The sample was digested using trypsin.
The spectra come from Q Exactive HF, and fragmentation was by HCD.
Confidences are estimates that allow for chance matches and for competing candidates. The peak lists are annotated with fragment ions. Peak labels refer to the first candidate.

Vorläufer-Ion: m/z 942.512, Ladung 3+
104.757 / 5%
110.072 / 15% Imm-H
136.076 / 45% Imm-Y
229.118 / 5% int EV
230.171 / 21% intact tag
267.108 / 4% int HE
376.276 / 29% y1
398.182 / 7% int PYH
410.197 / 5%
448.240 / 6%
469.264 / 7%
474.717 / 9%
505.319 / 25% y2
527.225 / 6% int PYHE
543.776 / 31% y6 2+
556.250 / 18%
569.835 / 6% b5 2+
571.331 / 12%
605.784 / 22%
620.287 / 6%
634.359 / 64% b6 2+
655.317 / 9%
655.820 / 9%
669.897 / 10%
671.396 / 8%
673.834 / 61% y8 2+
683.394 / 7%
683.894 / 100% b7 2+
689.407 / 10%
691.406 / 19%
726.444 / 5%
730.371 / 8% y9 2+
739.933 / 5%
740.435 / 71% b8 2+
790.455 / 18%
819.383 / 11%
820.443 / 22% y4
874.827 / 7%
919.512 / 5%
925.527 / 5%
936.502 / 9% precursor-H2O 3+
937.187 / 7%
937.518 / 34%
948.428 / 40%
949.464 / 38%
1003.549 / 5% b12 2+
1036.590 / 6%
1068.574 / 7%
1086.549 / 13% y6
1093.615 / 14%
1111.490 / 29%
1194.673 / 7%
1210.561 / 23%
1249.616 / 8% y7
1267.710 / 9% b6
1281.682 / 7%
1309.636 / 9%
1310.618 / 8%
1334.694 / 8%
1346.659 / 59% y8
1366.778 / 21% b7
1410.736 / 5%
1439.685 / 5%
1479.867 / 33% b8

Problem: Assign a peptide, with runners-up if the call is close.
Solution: [TMT6plex]-K[TMT6plex]FFQEEVIPYHEEWEK[TMT6plex]
ID confidence: very high

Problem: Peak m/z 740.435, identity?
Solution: That's b8 2+ at m/z 740.435, in other words the first 8 residues (KFFQEEVI), charge 2+.